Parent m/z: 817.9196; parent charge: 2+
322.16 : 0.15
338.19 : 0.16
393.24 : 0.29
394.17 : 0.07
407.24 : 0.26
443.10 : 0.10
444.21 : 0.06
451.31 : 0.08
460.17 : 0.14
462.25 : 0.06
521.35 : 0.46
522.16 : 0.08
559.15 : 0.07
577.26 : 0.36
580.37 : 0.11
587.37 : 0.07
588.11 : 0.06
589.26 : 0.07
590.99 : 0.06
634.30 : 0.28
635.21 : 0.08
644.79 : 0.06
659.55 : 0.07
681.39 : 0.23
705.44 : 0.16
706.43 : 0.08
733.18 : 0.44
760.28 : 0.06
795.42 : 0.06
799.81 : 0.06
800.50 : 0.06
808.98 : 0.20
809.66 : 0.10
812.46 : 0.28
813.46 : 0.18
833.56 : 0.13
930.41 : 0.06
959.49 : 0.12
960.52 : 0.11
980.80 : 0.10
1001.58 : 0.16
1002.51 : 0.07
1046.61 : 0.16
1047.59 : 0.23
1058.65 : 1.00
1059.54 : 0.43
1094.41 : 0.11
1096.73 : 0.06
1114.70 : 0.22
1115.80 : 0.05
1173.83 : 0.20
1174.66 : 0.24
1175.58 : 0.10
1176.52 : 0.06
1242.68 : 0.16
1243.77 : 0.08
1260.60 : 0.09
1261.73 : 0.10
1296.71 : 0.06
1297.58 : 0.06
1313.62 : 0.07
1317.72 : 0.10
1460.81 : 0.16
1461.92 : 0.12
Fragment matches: y(2) = 322.16; y(3) = 393.24; y(3) M+1 = 394.17; b(5) = 462.25; y(4) = 521.35; y(4) M+1 = 522.16; b(6) = 577.26; y(10) 2+ = 587.37; y(5) = 634.30; y(5) M+1 = 635.21; y(12) 2+ = 659.55; y(6) = 705.44; y(6) M+1 = 706.43; y(13) 2+ = 733.18; p-H2O 2+ = 808.98; y(7) = 833.56; b(9) = 930.41; b(10) = 1001.58; b(10) M+1 = 1002.51; y(9) = 1058.65; y(9) M+1 = 1059.54; b(11)-H2O = 1096.73; b(11) = 1114.70; b(11) M+1 = 1115.80; b(12) = 1242.68; y(11) = 1260.60; b(13)-NH3 = 1296.71; b(13)-NH3 M+1 = 1297.58; b(13) = 1313.62; y(12) = 1317.72; b(14) = 1460.81; b(14) M+1 = 1461.92
Rank 1: VAFGSDPQQALQAFR
Posterior probability: 0.99
Other possibilities: n/a
PTMs: none
Mass error: +2.1 ppm
Explained intensity: 60%
Cleavages seen: 12 of 14
Order not fixed by the main ion series: V1-A2, P7-Q8

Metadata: The material is from Cutibacterium granulosum DSM 20700. Protein digestion was performed with trypsin. The instrument was Orbitrap Fusion Lumos, and the fragmentation method was CID. Fragment masses are of low resolution, good to about 0.5 m/z.